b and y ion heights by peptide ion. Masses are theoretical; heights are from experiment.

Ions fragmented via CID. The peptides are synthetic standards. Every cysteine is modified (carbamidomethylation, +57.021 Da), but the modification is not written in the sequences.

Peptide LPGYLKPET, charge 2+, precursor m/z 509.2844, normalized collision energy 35
<pre>
    452.742 100 "y8++"
    807.425 22 "y7"
    449.755 13 "b8++"
    587.340 9 "y5"
    431.229 8 "b4"
    346.161 5 "y3"
    474.256 5 "y4"
    672.408 5 "b6"
    898.503 4 "b8"
    385.234 3 "b7++"
    544.313 3 "b5"
    904.477 3 "y8"
    211.144 2 "b2"
    750.403 2 "y6"
    404.216 1 "y7++"
</pre>

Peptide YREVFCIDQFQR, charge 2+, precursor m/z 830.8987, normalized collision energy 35
<pre>
    1083.493 100 "b8"
    578.305 83 "y4"
    1212.583 14 "y9"
    1113.515 13 "y8"
    966.446 12 "y7"
    1341.626 10 "y10"
    693.331 8 "y5"
    1486.678 7 "b11"
    303.178 6 "y2"
    1211.551 6 "b9"
    695.351 5 "b5"
    806.416 5 "y6"
    968.466 5 "b7"
    320.172 3 "b2"
    449.214 3 "b3"
    450.246 3 "y3"
    548.283 3 "b4"
    855.382 3 "b6"
    1358.620 3 "b10"
    542.250 1 "b8++"
    749.367 1 "y11++"
</pre>

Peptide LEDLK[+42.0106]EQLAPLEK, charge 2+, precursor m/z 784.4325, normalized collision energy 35
<pre>
    486.292 100 "y4"
    1082.573 75 "b9"
    557.329 34 "y5"
    927.515 22 "y8"
    1011.536 20 "b8"
    1097.620 13 "y9"
    670.413 9 "y6"
    798.472 8 "y7"
    641.350 7 "b5"
    770.393 7 "b6"
    1421.752 7 "b12"
    898.452 6 "b7"
    1325.731 5 "y11"
    358.161 4 "b3"
    276.155 3 "y2"
    1210.704 3 "y10"
    1292.710 3 "b11"
    389.239 2 "y3"
    399.740 2 "y7++"
    471.245 2 "b4"
    605.856 2 "y10++"
    663.369 2 "y11++"
    1179.626 1 "b10"
</pre>

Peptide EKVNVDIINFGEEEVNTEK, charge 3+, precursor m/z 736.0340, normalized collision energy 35
<pre>
    858.428 100 "b15++"
    648.291 99 "y11++"
    491.246 94 "y4"
    1034.464 89 "y9"
    591.270 76 "y10++"
    808.894 76 "b14++"
    586.819 69 "b10++"
    719.357 68 "y6"
    590.314 66 "y5"
    915.449 66 "b16++"
    848.400 64 "y7"
    679.851 53 "b12++"
    911.520 53 "b8"
    704.833 48 "y12++"
    798.436 47 "b7"
    1025.563 47 "b9"
    513.285 42 "b9++"
    1030.495 40 "b18++"
    977.442 35 "y8"
    615.330 33 "b11++"
    868.423 33 "y15++"
    377.203 31 "y3"
    1039.026 31 "y18++"
    818.889 23 "y14++"
    685.352 22 "b6"
    965.973 21 "b17++"
    1295.575 20 "y11"
    925.444 19 "y16++"
    744.372 18 "b13++"
    1181.532 18 "y10"
    471.256 17 "b4"
    974.979 17 "y17++"
    456.263 16 "b8++"
    570.325 16 "b5"
    517.735 15 "y9++"
    761.375 15 "y13++"
    357.213 12 "b3"
    399.721 12 "b7++"
    489.225 12 "y8++"
    1172.631 10 "b10"
    276.155 9 "y2"
    343.179 9 "b6++"
    258.145 8 "b2"
    1229.652 6 "b11"
    360.182 5 "y6++"
    1358.695 4 "b12"
    246.127 3 "y4++"
    285.666 3 "b5++"
    295.661 1 "y5++"
    1408.659 1 "y12"
</pre>

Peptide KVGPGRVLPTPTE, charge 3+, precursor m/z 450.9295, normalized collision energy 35
<pre>
    503.314 100 "b10++"
    439.266 92 "b5"
    602.364 46 "b12++"
    346.161 12 "y3"
    404.264 12 "b8++"
    148.060 9 "y1"
    544.261 5 "y5"
    551.840 4 "b11++"
    347.722 3 "b7++"
    249.108 2 "y2"
</pre>

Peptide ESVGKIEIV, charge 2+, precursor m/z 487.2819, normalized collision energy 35
<pre>
    231.170 100 "y2"
    658.413 100 "y6"
    856.477 90 "b8"
    428.742 81 "b8++"
    379.245 62 "y7++"
    473.297 43 "y4"
    743.393 38 "b7"
    757.482 33 "y7"
    601.392 24 "y5"
    360.213 19 "y3"
    217.082 10 "b2"
    372.200 10 "b7++"
    316.150 5 "b3"
    422.761 5 "y8++"
    501.267 5 "b5"
    614.351 5 "b6"
</pre>

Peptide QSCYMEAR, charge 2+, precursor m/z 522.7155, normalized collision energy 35
<pre>
    506.239 100 "y4"
    375.199 87 "y3"
    246.156 59 "y2"
    669.302 53 "y5"
    870.312 30 "b7"
    829.333 20 "y6"
    415.170 19 "y6++"
    175.119 18 "y1"
    376.129 16 "b3"
    670.232 15 "b5"
    799.275 8 "b6"
    458.686 6 "y7++"
    916.365 5 "y7"
    216.098 4 "b2"
    253.623 1 "y4++"
    539.192 1 "b4"
</pre>

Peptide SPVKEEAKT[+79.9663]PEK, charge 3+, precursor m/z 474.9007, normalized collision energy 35
<pre>
    377.181 100 "y6++"
    373.208 79 "y3"
    619.805 47 "y10++"
    670.341 47 "b6"
    638.795 37 "b11++"
    435.240 23 "b8++"
    525.747 19 "b9++"
    554.222 19 "y4"
    412.255 15 "b4"
    541.298 15 "b5"
    185.092 11 "b2"
    668.331 10 "y11++"
    741.378 10 "b7"
    147.113 9 "y1"
    284.160 9 "b3"
    341.662 9 "y5++"
    506.223 9 "y8++"
    335.674 7 "b6++"
    869.473 6 "b8"
    371.193 5 "b7++"
    276.155 4 "y2"
    441.702 4 "y7++"
    753.354 4 "y6"
    1011.439 4 "y8"
    574.273 3 "b10++"
    682.317 3 "y5"
    187.108 1 "y3++"
</pre>

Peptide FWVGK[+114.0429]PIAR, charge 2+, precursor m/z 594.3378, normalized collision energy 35
<pre>
    854.521 100 "y7"
    755.452 91 "y6"
    334.155 79 "b2"
    456.293 56 "y4"
    732.383 42 "b5"
    427.764 32 "y7++"
    433.223 17 "b3"
    698.431 13 "y5"
    520.804 12 "y8++"
    490.245 8 "b4"
    175.119 6 "y1"
    1013.557 4 "b8"
    228.650 3 "y4++"
    246.156 3 "y2"
    349.719 3 "y5++"
    378.230 2 "y6++"
    415.221 2 "b6++"
    471.763 2 "b7++"
    942.520 2 "b7"
    1040.600 2 "y8"
    359.240 1 "y3"
    507.282 1 "b8++"
</pre>

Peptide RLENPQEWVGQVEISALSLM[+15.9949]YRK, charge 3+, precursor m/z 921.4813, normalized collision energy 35
<pre>
    1084.582 100 "y9"
    813.429 95 "y6"
    867.432 95 "b7"
    1152.580 90 "b9"
    718.868 70 "b12++"
    1326.709 65 "y11"
    783.389 60 "b13++"
    1053.511 60 "b8"
    1197.666 55 "y10"
    997.550 40 "y8"
    513.278 35 "b4"
    576.793 35 "b9++"
    669.333 35 "b11++"
    726.397 35 "y5"
    1308.666 35 "b22++"
    527.259 30 "b8++"
    738.389 30 "b6"
    839.931 30 "b14++"
    883.447 30 "b15++"
    1337.660 30 "b11"
    613.313 25 "y4"
    1125.583 25 "y19++"
    1182.604 25 "y20++"
    605.304 20 "b10++"
    805.932 20 "y14++"
    975.508 20 "b17++"
    1209.601 20 "b10"
    1436.728 20 "b12"
    1565.771 20 "b13"
    399.235 15 "b3"
    466.277 15 "y3"
    599.337 15 "y10++"
    926.513 15 "y7"
    948.506 15 "y16++"
    1425.777 15 "y12"
    1610.857 15 "y14"
    434.220 10 "b7++"
    542.795 10 "y9++"
    663.858 10 "y11++"
    713.392 10 "y12++"
    777.421 10 "y13++"
    855.466 10 "y15++"
    1013.027 10 "y17++"
    1019.024 10 "b18++"
    1075.566 10 "b19++"
    1149.083 10 "b20++"
    1230.615 10 "b21++"
    1678.855 10 "b14"
    1303.668 5 "y22++"
</pre>

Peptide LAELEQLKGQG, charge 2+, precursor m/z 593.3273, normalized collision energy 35
<pre>
    556.298 100 "b5"
    797.440 41 "b7"
    759.400 38 "y7"
    389.214 34 "y4"
    925.535 26 "b8"
    872.484 22 "y8"
    314.171 21 "b3"
    502.298 21 "y5"
    630.357 20 "y6"
    684.356 20 "b6"
    427.255 16 "b4"
    501.267 14 "y9++"
    1001.526 14 "y9"
    982.557 12 "b9"
    185.128 7 "b2"
    463.271 7 "b8++"
    261.119 6 "y3"
    536.785 6 "y10++"
    315.682 3 "y6++"
    491.782 3 "b9++"
    380.203 2 "y7++"
    436.745 2 "y8++"
    1072.563 2 "y10"
</pre>

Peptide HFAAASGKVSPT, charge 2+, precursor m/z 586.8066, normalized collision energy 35
<pre>
    888.479 100 "y10"
    285.135 62 "b2"
    956.495 52 "b10"
    817.441 37 "y9"
    217.118 24 "y2"
    746.404 24 "y8"
    675.367 22 "y7"
    1035.547 22 "y11"
    338.187 21 "y7++"
    869.463 20 "b9"
    498.246 17 "b5"
    427.209 16 "b4"
    527.277 14 "b11++"
    304.150 11 "y3"
    356.172 11 "b3"
    478.751 10 "b10++"
    770.394 10 "b8"
    518.277 5 "y11++"
    435.235 3 "b9++"
    642.299 3 "b7"
    531.314 2 "y5"
</pre>